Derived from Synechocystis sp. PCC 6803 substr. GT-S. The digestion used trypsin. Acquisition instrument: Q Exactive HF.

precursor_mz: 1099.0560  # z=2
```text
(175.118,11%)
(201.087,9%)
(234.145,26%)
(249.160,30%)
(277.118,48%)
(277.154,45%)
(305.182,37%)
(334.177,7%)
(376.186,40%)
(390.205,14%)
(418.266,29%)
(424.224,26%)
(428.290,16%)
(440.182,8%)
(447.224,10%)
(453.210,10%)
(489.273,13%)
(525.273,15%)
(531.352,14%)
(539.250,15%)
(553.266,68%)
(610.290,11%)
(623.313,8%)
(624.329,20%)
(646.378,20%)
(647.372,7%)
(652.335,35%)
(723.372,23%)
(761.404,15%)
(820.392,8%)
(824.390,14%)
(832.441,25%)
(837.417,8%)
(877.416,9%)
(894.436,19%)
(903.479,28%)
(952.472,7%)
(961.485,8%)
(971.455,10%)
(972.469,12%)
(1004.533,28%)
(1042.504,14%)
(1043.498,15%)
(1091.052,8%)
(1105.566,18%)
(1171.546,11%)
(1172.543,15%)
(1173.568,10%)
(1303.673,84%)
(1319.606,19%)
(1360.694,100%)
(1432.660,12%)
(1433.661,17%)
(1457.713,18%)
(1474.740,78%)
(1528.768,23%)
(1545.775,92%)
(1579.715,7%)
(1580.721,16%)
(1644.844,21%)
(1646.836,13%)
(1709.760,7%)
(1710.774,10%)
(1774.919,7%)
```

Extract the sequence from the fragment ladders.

From precursor m/z 1099.0560 and charge 2+, the neutral mass comes to 2196.097 Da.

y ions, from the C-terminus, starting at water plus a proton (19.018):
y2 234.145: +215.127 = a mass that would fit K + S
y3 305.182: +71.037 = A
y4 418.266: +113.084 = L/I
y5 531.352: +113.086 = L/I
y6 646.378: +115.026 = D
y7 761.404: +115.026 = D
y8 832.441: +71.037 = A
y9 903.479: +71.038 = A
y10 1004.533: +101.054 = T
y11 1105.566: +101.033 = T
y13 1303.673: +198.107 = a mass that would fit P + T
y14 1360.694: +57.021 = G
y15 1474.740: +114.046 = N
y16 1545.775: +71.035 = A
y17 1644.844: +99.069 = V
From the final y ion to the full peptide (MH+): 552.26 = residues not identified by this step

We read the b series from the N-terminus, starting from a proton (1.007):
b2 277.154: +276.147 = a mass that would fit L/I + Y
b3 424.224: +147.070 = F
b4 553.266: +129.042 = E
b5 652.335: +99.069 = V
b6 723.372: +71.037 = A
b7 837.417: +114.045 = N
b8 894.436: +57.019 = G

Combined: <276.147>FEVANG<198.107>TTAADDLLA<215.127>. These steps give only the mass of each gap. Any L could be I.

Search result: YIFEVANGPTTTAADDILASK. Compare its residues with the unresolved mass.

Gap 276.147 -> YI (276.147)
Gap 198.107 -> PT (198.100)
Gap 215.127 -> SK (215.127)
Total: 2196.095 Da calculated, 2196.097 Da from the precursor.

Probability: 0.99
Fragment annotation: 1360.694 (y14) | 1545.775 (y16) | 1303.673 (y13) | 1474.740 (y15) | 553.266 (b4) | 277.118 (int FE) | 277.154 (b2) | 376.186 (int FEV) | 305.182 (y3) | 652.335 (b5) | 249.160 (a2) | 418.266 (y4) | 903.479 (y9) | 1004.533 (y10) | 424.224 (b3) | 234.145 (y2) | 832.441 (y8) | 723.372 (b6) | 1644.844 (y17) | 646.378 (y6) | 894.436 (b8) | 1457.713 (y15-NH3) | 1105.566 (y11) | 525.273 (a4) | 761.404 (y7) | 390.205 (int IFE) | 531.352 (y5) | 489.273 (int IFEV) | 447.224 (int FEVA) | 877.416 (b8-NH3) | 820.392 (b7-NH3) | 837.417 (b7) | 952.472 (y19-NH3 2+)